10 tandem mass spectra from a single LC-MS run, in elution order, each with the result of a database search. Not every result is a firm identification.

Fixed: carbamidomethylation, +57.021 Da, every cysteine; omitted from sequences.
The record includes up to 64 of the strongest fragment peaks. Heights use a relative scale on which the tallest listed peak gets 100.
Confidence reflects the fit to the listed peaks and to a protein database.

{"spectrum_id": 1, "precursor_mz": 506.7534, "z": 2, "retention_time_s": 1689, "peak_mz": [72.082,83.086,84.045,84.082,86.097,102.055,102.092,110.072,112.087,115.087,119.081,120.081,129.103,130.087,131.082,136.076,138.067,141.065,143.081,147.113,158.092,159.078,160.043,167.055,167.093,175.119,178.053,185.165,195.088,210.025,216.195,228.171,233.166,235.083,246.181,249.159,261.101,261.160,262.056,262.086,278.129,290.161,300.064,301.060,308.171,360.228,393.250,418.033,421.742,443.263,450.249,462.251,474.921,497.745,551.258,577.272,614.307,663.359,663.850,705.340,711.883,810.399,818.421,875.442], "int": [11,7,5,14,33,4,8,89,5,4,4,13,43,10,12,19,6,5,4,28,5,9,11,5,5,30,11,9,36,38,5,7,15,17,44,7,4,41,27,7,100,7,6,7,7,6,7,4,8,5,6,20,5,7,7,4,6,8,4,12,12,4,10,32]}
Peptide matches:
1. HGIQDVGMR (near certain, 99%)
PTMs: none; Molecular formula: C41H69N15O13S
Ions assigned:
m/z 72.08: imm. V
m/z 84.05: imm. Q-17
m/z 86.10: imm. L/I
m/z 110.07: imm. H
m/z 112.09: imm. R-17
m/z 158.09: y1-17
m/z 167.09: a2
m/z 175.12: y1
m/z 195.09: b2
m/z 290.16: b3-18
m/z 308.17: b3
m/z 462.25: y4
m/z 497.75: prec-18^2
m/z 551.26: b5
m/z 577.27: y5
m/z 705.34: y6
m/z 818.42: y7
m/z 875.44: y8

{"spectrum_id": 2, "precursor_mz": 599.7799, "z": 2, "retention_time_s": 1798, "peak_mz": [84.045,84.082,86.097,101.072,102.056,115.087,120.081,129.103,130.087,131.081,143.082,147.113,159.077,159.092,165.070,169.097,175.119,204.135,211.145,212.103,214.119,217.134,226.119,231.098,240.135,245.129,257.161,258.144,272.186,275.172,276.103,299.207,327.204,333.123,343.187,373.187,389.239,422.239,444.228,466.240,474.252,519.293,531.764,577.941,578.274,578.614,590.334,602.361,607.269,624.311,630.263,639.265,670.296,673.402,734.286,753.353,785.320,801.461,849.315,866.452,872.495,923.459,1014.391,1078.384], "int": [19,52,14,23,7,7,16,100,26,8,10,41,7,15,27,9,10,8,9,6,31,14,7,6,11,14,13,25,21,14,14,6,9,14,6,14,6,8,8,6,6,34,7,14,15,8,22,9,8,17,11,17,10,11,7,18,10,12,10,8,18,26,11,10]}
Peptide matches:
1. M(+15.99)QGLESAQYR (very likely, 90%)
PTMs: oxidation on M1; Molecular formula: C49H79N15O18S
Ions assigned:
m/z 84.05: imm. E-18
m/z 86.10: imm. L/I
m/z 101.07: imm. Q
m/z 102.06: imm. E
m/z 175.12: y1
m/z 212.10: b2-64
m/z 276.10: b2
m/z 333.12: b3
m/z 466.24: y3
m/z 624.31: y5
m/z 753.35: y6
m/z 923.46: y8
Another precursor seems to contribute: WREM(+15.99)DDNDKAPFQK/3 at m/z 599.27, with y1 147.11, y2 275.17, b2 343.19, y3 422.24, y4 519.29, y5 590.33, b6 849.32, b8 1078.38

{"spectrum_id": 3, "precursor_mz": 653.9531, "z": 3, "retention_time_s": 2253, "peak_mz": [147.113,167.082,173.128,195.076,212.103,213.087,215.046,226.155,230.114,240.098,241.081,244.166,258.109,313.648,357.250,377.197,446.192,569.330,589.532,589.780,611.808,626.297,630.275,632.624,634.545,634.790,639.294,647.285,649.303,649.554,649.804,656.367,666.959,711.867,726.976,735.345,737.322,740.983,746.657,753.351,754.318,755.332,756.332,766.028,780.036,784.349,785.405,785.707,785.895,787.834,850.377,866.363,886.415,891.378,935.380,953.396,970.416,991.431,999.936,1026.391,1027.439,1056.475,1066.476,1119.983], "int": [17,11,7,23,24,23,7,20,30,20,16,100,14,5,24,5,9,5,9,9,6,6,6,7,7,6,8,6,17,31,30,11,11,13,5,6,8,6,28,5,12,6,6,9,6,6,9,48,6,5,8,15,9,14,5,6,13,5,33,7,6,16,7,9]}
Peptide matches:
1. ASGGLHNDM(+15.99)AVHDFDMAR (very likely, 90%)
PTMs: oxidation on M9; Molecular formula: C80H122N26O28S2
Ions assigned:
m/z 377.20: y3
m/z 446.19: y7^2
m/z 630.28: y17^3
m/z 632.62: prec-64^3
m/z 639.29: y5
m/z 754.32: y6
m/z 787.83: y13^2
m/z 891.38: y7
m/z 970.42: b10

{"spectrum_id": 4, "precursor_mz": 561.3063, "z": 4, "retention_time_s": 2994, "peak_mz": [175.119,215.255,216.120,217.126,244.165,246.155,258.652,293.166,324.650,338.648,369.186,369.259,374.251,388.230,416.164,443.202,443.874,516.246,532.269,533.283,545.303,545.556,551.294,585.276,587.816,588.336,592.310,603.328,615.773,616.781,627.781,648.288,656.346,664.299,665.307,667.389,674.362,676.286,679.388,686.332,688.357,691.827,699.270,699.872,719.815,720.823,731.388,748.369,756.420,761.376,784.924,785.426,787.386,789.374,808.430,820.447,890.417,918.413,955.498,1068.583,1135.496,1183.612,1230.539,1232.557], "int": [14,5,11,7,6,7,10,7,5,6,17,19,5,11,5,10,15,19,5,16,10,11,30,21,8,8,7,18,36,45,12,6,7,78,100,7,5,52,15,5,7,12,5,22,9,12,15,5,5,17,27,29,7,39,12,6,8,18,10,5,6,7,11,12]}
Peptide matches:
1. RVLM(+15.99)SAGLSKDLFEKYNVR (near certain, 99%)
PTMs: oxidation on M4; Molecular formula: C99H164N28O29S
Ions assigned:
m/z 175.12: y1
m/z 258.65: b4^2
m/z 293.17: b5-18^2
m/z 369.26: b3
m/z 388.23: y3
m/z 533.28: y4-18
m/z 545.30: prec-64^4
m/z 545.56: prec-64^4+i
m/z 551.29: y4
m/z 587.82: b11^2
m/z 592.31: y9^2
m/z 603.33: b5
m/z 667.39: b7-64
m/z 674.36: b6
m/z 679.39: y5
m/z 699.87: y11^2
m/z 731.39: b7
m/z 756.42: y12^2
m/z 784.92: y13^2
m/z 785.43: y13^2+i
m/z 808.43: y6
m/z 820.45: y14^2
m/z 955.50: y7
m/z 1068.58: y8
m/z 1183.61: y9

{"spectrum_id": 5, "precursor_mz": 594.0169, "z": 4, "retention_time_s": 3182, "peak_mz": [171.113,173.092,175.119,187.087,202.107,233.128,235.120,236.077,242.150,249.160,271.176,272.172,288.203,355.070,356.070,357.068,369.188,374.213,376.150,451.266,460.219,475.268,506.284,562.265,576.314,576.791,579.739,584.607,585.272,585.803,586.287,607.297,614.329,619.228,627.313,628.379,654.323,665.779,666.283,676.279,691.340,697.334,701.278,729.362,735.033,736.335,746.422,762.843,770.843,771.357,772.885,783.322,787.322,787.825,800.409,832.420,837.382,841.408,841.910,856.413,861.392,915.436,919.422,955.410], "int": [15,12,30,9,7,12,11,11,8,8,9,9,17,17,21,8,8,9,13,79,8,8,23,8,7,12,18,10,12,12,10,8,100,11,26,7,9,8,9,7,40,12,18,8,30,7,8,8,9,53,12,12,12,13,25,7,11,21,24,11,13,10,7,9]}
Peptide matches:
1. TAPHKEMCPYDQDWYYIR (near certain, 99%)
PTMs: only the fixed ones; Molecular formula: C107H149N27O31S2
Ions assigned:
m/z 173.09: b2
m/z 175.12: y1
m/z 242.15: a3
m/z 271.18: y2-17
m/z 288.20: y2
m/z 376.15: internal PYD
m/z 451.27: y3
m/z 614.33: y4
m/z 665.78: b11^2
m/z 666.28: b11^2+i
m/z 783.32: internal PHKEMC
m/z 787.32: b13^2
m/z 787.83: b13^2+i
m/z 800.41: y5
m/z 915.44: y6
m/z 955.41: b8

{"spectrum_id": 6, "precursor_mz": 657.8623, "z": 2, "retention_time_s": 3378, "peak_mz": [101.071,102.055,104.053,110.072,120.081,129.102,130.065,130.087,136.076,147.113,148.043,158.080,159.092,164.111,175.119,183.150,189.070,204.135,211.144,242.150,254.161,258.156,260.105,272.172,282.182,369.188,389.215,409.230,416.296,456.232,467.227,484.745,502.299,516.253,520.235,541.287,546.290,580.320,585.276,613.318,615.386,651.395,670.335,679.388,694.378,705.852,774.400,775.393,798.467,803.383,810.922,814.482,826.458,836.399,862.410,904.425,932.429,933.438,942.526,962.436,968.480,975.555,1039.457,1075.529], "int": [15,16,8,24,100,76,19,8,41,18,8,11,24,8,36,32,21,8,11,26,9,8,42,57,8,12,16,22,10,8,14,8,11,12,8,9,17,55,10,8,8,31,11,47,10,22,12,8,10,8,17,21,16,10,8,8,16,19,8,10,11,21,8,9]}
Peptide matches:
1. MGALQAQLLGQGK (very likely, 90%)
PTMs: none; Molecular formula: C56H99N17O17S
Ions assigned:
m/z 101.07: imm. Q
m/z 104.05: imm. M
m/z 129.10: y1-18
m/z 130.09: y1-17
m/z 147.11: y1
m/z 189.07: b2
m/z 204.14: y2
m/z 260.11: b3
m/z 389.22: y4
m/z 502.30: y5
m/z 615.39: y6
m/z 814.48: y8
m/z 942.53: y9

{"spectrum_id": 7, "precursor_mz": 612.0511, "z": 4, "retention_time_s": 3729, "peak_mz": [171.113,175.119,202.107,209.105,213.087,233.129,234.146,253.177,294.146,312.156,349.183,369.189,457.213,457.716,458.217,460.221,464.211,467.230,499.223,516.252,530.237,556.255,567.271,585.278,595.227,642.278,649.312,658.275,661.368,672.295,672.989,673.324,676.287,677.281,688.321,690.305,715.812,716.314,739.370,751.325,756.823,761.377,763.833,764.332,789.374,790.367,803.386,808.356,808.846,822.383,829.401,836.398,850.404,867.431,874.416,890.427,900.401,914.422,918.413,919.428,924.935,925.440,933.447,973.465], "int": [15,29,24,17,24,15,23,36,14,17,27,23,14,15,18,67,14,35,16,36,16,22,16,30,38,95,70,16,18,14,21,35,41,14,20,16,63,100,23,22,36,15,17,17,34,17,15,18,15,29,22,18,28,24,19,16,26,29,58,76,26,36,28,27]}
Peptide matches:
1. ETVVAPTNEDRFHVGPFWESK (very likely, 90%)
PTMs: none; Molecular formula: C111H161N29O34
Ions assigned:
m/z 213.09: b2-18
m/z 234.15: y2
m/z 312.16: b3-18
m/z 649.31: y16^3
m/z 672.99: y17^3
m/z 673.32: y17^3+i
m/z 850.40: y7
m/z 874.42: y14^2
m/z 924.94: y15^2
m/z 925.44: y15^2+i
m/z 973.47: y16^2
Another precursor seems to contribute: AHYTGWLNAFGDEDGAKFDSSR/4 at m/z 611.78, with y1 175.12, b2 209.11, y3 349.18, y4 464.21, b5 530.24, b6 716.31, y6 739.37, b7 829.40, y8 867.43

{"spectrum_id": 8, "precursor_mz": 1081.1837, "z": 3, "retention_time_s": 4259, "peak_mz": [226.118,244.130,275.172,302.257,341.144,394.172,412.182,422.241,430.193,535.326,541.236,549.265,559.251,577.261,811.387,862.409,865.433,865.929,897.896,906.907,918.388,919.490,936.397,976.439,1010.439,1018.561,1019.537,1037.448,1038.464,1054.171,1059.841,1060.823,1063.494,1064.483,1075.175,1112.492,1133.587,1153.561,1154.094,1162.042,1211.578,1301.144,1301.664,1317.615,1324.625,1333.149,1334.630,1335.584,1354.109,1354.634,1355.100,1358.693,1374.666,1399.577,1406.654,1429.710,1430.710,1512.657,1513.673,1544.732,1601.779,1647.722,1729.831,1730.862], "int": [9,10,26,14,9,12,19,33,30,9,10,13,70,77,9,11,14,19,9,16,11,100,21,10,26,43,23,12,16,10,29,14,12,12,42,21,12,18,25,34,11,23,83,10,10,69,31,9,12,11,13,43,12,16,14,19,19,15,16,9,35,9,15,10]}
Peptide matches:
1. EGDKFPM(+15.99)DSTFQIKGDAGPADVPASEIFAGK (near certain, 99%)
PTMs: oxidation on M7; Molecular formula: C143H217N35O49S
Ions assigned:
m/z 226.12: internal AGP
m/z 244.13: internal DK
m/z 275.17: y3
m/z 341.14: internal DAGP
m/z 412.18: b4-18
m/z 422.24: y4
m/z 430.19: b4
m/z 535.33: y5
m/z 549.27: a5
m/z 559.25: b5-18
m/z 577.26: b5
m/z 865.43: y18^2
m/z 865.93: y18^2+i
m/z 897.90: b16-18^2
m/z 906.91: b16^2
m/z 919.49: y9
m/z 1018.56: y10
m/z 1075.18: prec-18^3
m/z 1112.49: b21^2
m/z 1133.59: y11
m/z 1162.04: b22^2
m/z 1301.14: y26-64^2
m/z 1301.66: y13
m/z 1324.63: y26-17^2
m/z 1333.15: y26^2
m/z 1335.58: b12-64
m/z 1354.11: b26^2
m/z 1358.69: y14
m/z 1399.58: b12
m/z 1406.65: y27^2
m/z 1429.71: y15
m/z 1430.71: y15+i
m/z 1512.66: b13
m/z 1513.67: b13+i
m/z 1544.73: y16
m/z 1601.78: y17

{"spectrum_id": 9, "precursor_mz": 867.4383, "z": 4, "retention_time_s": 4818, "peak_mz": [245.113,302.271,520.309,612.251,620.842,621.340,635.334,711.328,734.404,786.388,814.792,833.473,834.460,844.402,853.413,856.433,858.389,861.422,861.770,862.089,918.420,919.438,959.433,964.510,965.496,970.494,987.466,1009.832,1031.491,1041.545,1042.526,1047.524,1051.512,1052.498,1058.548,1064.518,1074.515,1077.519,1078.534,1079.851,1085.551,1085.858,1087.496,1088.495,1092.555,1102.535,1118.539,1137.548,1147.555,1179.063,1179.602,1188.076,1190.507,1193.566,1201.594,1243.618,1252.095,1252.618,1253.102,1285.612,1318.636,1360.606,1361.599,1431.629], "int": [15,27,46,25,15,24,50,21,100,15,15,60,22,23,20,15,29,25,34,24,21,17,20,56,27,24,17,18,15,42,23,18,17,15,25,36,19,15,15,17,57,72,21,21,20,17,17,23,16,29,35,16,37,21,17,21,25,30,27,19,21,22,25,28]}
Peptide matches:
1. VINDNFGIKEALMTTVHAM(+15.99)TATQMVVDGTSKK (toss-up, 45%)
2. VINDNFGIKEALM(+15.99)TTVHAMTATQMVVDGTSKK (toss-up, 40%)
Ions assigned (best match):
m/z 520.31: y5
m/z 635.33: y6
m/z 734.40: y7
m/z 833.47: y8
m/z 856.43: b8-17
m/z 964.51: y9
m/z 1042.53: b19-18^2
m/z 1047.52: y29^3
m/z 1051.51: b19^2
m/z 1085.55: y30^3
m/z 1092.56: y10
m/z 1137.55: b21^2
m/z 1179.06: b22-18^2
m/z 1188.08: b22^2
m/z 1243.62: b23-17^2
m/z 1252.10: b23^2

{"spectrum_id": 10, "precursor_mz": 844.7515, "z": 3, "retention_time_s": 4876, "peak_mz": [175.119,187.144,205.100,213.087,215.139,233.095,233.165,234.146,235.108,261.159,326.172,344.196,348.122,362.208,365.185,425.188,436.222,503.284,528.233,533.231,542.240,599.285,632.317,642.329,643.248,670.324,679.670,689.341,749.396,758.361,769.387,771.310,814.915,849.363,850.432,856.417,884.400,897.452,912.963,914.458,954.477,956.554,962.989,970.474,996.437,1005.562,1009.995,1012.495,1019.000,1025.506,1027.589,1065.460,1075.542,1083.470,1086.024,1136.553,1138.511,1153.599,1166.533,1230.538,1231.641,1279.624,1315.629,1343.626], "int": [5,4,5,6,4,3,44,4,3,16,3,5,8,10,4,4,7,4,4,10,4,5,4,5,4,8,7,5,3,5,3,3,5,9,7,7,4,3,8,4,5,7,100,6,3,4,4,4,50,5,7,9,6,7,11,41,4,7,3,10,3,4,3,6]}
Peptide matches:
1. FITMDPQAMYTIDRINNGLYR (very likely, 90%)
PTMs: none; Molecular formula: C112H174N30O33S2
Ions assigned:
m/z 175.12: y1
m/z 187.14: internal IT-28
m/z 205.10: internal TM-28
m/z 213.09: internal DP
m/z 215.14: internal IT
m/z 233.10: internal TM
m/z 233.17: a2
m/z 261.16: b2
m/z 344.20: b3-18
m/z 348.12: internal TMD
m/z 362.21: b3
m/z 503.28: y8^2
m/z 749.40: y12^2
m/z 814.92: y13^2
m/z 850.43: y14^2
m/z 914.46: y15^2
m/z 954.48: y16-17^2
m/z 962.99: y16^2
m/z 1005.56: y8
m/z 1086.02: y18^2
m/z 1136.55: y19^2

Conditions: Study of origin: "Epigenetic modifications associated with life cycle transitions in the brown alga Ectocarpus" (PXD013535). Material from Ectocarpus siliculosus was analysed. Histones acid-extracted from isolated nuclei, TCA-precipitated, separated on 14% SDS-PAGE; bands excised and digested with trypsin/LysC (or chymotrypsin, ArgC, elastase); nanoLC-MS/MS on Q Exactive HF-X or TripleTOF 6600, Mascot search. Conditions of this sample: strain: Ec32; material: histones from isolated nuclei; extract: acid-extracted histones, SDS-PAGE gel band, protease digest. The proteins were cleaved with trypsin. Precursors were fragmented using HCD; instrument: Q Exactive HF-X.